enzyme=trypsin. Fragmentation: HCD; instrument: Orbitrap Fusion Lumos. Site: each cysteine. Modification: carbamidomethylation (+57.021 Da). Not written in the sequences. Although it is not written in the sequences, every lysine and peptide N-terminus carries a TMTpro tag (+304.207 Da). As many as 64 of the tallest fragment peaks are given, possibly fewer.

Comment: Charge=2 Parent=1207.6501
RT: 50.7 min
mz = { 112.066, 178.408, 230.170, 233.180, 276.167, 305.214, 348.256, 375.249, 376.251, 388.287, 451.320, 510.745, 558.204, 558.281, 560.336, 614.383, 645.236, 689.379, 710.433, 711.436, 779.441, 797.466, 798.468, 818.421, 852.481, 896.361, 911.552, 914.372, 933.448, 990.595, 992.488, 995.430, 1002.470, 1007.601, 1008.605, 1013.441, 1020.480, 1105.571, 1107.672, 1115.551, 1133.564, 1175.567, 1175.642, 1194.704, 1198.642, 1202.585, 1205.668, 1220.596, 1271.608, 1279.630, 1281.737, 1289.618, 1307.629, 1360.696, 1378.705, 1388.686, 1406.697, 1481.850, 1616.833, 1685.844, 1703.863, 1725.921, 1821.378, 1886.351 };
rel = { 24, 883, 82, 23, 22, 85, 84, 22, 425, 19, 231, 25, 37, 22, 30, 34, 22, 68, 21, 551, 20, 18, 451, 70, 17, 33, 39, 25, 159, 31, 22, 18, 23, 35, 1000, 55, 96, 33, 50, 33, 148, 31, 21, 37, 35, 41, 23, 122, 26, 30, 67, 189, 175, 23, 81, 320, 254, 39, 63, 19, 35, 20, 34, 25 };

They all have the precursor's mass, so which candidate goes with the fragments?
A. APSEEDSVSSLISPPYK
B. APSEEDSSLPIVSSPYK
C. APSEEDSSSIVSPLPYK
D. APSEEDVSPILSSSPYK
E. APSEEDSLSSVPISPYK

Choose E, APSEEDSLSSVPISPYK. Looking at matched b and y ions, we get 14 for A, 16 for B, 16 for C, 13 for D and 23 for E.

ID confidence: confident
Assignments: 451.320 y1; 614.383 y2; 711.436 y3; 798.468 y4; 911.552 y5; 1008.605 y6; 1107.672 y7; 1194.704 y8; 1281.737 y9; 1481.850 y11; 1725.921 y13; 376.251 b1; 560.336 b3; 689.379 b4; 818.421 b5; 933.448 b6; 1020.480 b7; 1133.564 b8; 1220.596 b9; 1307.629 b10; 1406.697 b11; 1616.833 b13; 1703.863 b14; 990.595 y6-H2O; 1002.470 b7-H2O; 1115.551 b8-H2O; 1202.585 b9-H2O; 1289.618 b10-H2O; 1388.686 b11-H2O; 1685.844 b14-H2O; 348.256 a1; 992.488 a7; 1105.571 a8; 1279.630 a10; 1378.705 a11; 1198.642 precursor-H2O++; 558.204 int(PSEED); 645.236 int(PSEEDS); 305.214 cleaved tag